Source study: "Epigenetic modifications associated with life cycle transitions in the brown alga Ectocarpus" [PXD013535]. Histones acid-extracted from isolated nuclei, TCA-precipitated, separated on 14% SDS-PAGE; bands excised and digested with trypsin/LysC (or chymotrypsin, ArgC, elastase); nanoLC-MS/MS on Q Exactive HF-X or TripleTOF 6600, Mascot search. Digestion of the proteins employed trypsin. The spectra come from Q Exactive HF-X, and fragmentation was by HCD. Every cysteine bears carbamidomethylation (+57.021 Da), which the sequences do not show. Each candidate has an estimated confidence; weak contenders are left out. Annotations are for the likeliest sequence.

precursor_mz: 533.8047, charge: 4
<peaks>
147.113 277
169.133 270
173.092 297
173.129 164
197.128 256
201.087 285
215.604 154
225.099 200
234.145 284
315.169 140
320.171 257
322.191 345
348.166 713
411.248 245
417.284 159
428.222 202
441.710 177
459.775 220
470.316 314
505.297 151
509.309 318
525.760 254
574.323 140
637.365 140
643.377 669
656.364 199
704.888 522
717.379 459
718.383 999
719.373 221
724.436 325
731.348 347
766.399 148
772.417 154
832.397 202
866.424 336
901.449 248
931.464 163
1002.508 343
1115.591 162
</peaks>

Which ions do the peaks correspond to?
147.113 is y1 +K, 417.284 is y4 +AAK, 643.377 is y6 +PE, 322.191 is y6++, 772.417 is y7 +E, 901.449 is y8 +E, 1002.508 is y9 +T, 1115.591 is y10 +I, 656.364 is y12++ +PV, 704.888 is y13++ +P, 724.436 is b7, 411.248 is b8++ +P, 459.775 is b9++ +P, 509.309 is b10++ +V

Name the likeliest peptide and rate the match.
KKPVAEAPPVITEEPEAAKK [0.99]

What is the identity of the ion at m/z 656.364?
The annotation at m/z 656.364 is y12++, which stands for the last 12 residues (PVITEEPEAAKK), charge 2+.

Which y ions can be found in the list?
y1, y4, y6, y7, y8, y9, y10, y12 and y13.

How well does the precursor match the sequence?
The calculated m/z comes out at 533.8045, for an error of +0.4 ppm.

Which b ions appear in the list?
b7, b8, b9 and b10.